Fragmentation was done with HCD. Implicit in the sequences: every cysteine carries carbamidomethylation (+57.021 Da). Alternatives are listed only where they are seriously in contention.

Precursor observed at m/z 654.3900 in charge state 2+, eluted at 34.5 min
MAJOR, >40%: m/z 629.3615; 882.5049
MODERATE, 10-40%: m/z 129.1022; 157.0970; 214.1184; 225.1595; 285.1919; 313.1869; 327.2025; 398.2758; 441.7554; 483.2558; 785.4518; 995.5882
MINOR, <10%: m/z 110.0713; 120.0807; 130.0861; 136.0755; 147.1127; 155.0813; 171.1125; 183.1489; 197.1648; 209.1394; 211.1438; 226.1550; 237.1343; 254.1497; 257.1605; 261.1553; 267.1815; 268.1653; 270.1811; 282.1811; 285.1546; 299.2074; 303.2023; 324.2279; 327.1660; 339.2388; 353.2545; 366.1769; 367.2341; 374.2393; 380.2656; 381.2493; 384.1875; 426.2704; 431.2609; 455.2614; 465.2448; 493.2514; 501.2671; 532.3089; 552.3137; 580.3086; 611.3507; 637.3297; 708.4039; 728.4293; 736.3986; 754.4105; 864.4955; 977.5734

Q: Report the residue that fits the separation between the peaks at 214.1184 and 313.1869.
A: The gap amounts to 99.0685; the matching residue is valine (V) at residue mass 99.0684.

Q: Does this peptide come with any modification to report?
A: No reportable modification.

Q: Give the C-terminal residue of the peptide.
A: Lysine (K)

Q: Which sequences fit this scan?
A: GVGVLPGVPTGAGVK
Chance of being right: 0.99

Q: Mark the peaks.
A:
| m/z | ion |
|---|---|
| 129.1022 | a2 |
| 130.0861 | y1-NH3 |
| 147.1127 | y1 |
| 155.0813 | internal-PG |
| 157.0970 | b2 |
| 183.1489 | internal-LP-CO |
| 211.1438 | internal-LP |
| 214.1184 | b3 |
| 254.1497 | internal-PGV |
| 268.1653 | internal-LPG |
| 270.1811 | internal-GVL |
| 285.1546 | internal-GAGV |
| 285.1919 | y3-H2O |
| 303.2023 | y3 |
| 313.1869 | b4 |
| 327.1660 | internal-PTGA |
| 367.2341 | internal-GVLP |
| 374.2393 | y4 |
| 384.1875 | internal-PTGAG |
| 398.2758 | a5 |
| 426.2704 | b5 |
| 431.2609 | y5 |
| 441.7554 | y10²⁺ |
| 483.2558 | internal-PTGAGV |
| 532.3089 | y6 |
| 611.3507 | y7-H2O |
| 629.3615 | y7 |
| 728.4293 | y8 |
| 785.4518 | y9 |
| 864.4955 | y10-H2O |
| 882.5049 | y10 |
| 977.5734 | y11-H2O |
| 995.5882 | y11 |

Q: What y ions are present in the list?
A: y1, y3, y4, y5, y6, y7, y8, y9, y10 and y11.

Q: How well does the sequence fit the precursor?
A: The deviation from the calculated m/z of 654.3877 is +3.5 ppm.

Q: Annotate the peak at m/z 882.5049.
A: The peak at m/z 882.5049 is y10: the last 10 residues (PGVPTGAGVK), charge 1+.

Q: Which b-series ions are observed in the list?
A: b2, b3, b4 and b5.